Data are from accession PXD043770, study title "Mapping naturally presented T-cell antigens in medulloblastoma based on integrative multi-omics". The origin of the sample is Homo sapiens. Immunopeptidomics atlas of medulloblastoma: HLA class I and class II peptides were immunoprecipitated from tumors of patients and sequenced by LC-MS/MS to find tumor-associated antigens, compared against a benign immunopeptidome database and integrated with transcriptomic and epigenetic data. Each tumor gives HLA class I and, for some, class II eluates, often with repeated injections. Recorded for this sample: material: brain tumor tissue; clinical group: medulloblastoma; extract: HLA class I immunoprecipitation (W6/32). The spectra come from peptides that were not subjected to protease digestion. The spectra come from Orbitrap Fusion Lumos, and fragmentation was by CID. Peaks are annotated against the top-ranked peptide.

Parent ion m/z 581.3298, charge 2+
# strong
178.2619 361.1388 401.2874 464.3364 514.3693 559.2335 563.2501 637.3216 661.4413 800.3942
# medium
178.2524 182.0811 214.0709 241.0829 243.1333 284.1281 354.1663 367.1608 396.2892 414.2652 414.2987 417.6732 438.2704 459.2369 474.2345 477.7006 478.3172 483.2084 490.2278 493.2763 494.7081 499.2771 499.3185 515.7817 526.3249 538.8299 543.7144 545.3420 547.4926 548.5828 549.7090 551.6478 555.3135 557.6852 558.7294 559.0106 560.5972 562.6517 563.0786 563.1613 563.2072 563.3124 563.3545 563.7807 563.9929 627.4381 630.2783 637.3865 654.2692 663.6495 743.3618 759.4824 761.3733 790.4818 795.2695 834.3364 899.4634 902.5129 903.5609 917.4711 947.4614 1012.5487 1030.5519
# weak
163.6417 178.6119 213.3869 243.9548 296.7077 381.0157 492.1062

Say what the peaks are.
  401.2874 y3 +RIL
  514.3693 y4 +I
  661.4413 y5 +F
  790.4818 y6 +E
  903.5609 y7 +L
  761.3733 b6
  917.4711 b7 +R
  459.2369 b7++
  1030.5519 b8 +I
  515.7817 b8++
  241.0829 b2-H2O
  354.1663 b3-H2O
  483.2084 b4-H2O
  630.2783 b5-H2O
  743.3618 b6-H2O
  899.4634 b7-H2O
  1012.5487 b8-H2O

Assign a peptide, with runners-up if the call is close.
EELEFIRIL (very high)